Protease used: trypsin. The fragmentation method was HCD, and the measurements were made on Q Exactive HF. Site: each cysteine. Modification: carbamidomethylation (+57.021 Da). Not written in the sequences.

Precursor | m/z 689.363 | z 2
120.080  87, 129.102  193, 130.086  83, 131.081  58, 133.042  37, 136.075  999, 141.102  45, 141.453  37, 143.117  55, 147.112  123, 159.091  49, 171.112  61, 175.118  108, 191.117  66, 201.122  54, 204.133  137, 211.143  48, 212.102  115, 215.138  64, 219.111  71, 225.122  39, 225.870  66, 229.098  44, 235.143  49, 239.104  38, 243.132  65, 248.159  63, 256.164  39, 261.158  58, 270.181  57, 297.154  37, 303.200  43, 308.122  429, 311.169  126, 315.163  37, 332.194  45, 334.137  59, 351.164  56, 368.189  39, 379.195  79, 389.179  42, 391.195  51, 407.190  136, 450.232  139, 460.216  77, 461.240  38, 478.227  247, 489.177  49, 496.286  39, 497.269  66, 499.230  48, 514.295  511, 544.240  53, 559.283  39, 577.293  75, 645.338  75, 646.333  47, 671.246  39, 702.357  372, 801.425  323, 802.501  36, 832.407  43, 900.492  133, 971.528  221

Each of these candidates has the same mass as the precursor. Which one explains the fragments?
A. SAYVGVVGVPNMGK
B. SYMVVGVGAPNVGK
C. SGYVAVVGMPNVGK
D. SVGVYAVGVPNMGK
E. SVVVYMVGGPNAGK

Answer: C (SGYVAVVGMPNVGK).

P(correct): 0.99
Annotation: y1-H2O at 129.102; y1-NH3 at 130.086; immonium Y at 136.075; internal VA-CO at 143.117; y1 at 147.112; internal VA at 171.112; y2 at 204.133; internal PN at 212.102; internal MP at 229.098; internal VVG at 256.164; internal VAV at 270.181; y3 at 303.200; b3 at 308.122; internal PNV at 311.169; internal PNVG at 368.189; a4 at 379.195; b4-H2O at 389.179; internal GYVA at 391.195; b4 at 407.190; a5 at 450.232; b5-H2O at 460.216; b5 at 478.227; y5-NH3 at 497.269; y5 at 514.295; b6-H2O at 559.283; b6 at 577.293; y6 at 645.338; y7 at 702.357; y8 at 801.425; y9 at 900.492; y10 at 971.528